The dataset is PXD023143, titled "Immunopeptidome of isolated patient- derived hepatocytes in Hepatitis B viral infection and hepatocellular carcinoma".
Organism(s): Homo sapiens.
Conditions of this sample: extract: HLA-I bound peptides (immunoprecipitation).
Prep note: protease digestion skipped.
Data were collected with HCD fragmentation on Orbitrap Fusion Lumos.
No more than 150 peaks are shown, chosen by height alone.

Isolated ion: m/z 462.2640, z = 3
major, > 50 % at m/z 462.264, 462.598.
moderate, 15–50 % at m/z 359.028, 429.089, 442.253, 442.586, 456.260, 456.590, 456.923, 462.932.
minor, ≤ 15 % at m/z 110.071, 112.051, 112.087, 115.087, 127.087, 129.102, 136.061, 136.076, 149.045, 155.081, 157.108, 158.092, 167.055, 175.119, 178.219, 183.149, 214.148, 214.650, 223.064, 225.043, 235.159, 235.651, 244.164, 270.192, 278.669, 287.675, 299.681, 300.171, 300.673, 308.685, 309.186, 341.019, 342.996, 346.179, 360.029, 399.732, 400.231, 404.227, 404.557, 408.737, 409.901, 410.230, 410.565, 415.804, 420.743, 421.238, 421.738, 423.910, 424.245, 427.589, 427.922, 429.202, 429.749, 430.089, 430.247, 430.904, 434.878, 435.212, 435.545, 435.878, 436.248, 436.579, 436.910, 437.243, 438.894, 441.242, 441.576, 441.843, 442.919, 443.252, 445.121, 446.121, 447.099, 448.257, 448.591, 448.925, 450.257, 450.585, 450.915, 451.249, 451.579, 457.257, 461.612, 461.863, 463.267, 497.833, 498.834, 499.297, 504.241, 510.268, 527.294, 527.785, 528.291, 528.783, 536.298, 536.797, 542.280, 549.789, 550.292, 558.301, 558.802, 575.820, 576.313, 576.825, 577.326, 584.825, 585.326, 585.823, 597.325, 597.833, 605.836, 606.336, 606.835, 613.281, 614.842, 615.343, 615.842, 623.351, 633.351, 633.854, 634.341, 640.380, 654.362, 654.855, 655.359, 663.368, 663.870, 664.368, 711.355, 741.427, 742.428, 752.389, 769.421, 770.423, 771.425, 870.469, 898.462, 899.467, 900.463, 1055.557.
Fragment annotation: 112.087 [imm R-NH3], 127.087 [b2-NH3^2], 157.108 [y1-H2O], 158.092 [y1-NH3], 175.119 [y1], 235.651 [y3-NH3^2], 244.164 [y3^2], 270.192 [b2], 299.681 [y4-H2O^2], 300.171 [y4-NH3^2], 300.673 [y4-NH3^2 iso1], 308.685 [y4^2], 309.186 [y4^2 iso1], 410.230 [y9^3], 410.565 [y9^3 iso1], 420.743 [y6-H2O^2], 421.238 [y6-NH3^2], 421.738 [y6-NH3^2 iso1], 424.245 [ERR-H2O internal], 429.749 [y6^2], 430.247 [y6^2 iso1], 442.253 [ERR internal], 443.252 [ERR internal iso1], 456.260 [prec-H2O^3], 456.590 [prec-NH3^3], 456.923 [prec-NH3^3 iso1], 457.257 [prec-NH3^3 iso2], 462.264 [prec^3], 462.598 [prec^3 iso1], 462.932 [prec^3 iso2], 463.267 [prec^3 iso3], 499.297 [a4], 510.268 [b4-NH3], 527.294 [b4], 527.785 [b8^2], 549.789 [y8-NH3^2], 550.292 [y8-NH3^2 iso1], 558.301 [y8^2], 558.802 [y8^2 iso1], 597.325 [b9-NH3^2], 597.833 [b9-NH3^2 iso1], 605.836 [b9^2], 606.336 [b9^2 iso1], 606.835 [b9^2 iso2], 614.842 [y9^2], 615.343 [y9^2 iso1], 615.842 [y9^2 iso2], 623.351 [b5-NH3], 640.380 [b5], 741.427 [a6], 742.428 [a6 iso1], 752.389 [b6-NH3], 769.421 [b6], 770.423 [b6 iso1], 771.425 [b6 iso2], 870.469 [a7], 898.462 [b7], 899.467 [b7 iso1], 900.463 [b7 iso2]
Best match: RIQELEERRR [secure]
Modified residues: none | Elemental formula: C56H101N23O18 | Theoretical neutral mass: 1383.7695 Da | Matched intensity: 66% | Cleavages seen: 8 of 9 | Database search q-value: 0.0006 | Protein match: EP300-interacting inhibitor of differentiation 2 (EID2, Q8N6I1) | Residues: 170-179 | Order not fixed by the main ion series: Q3-E4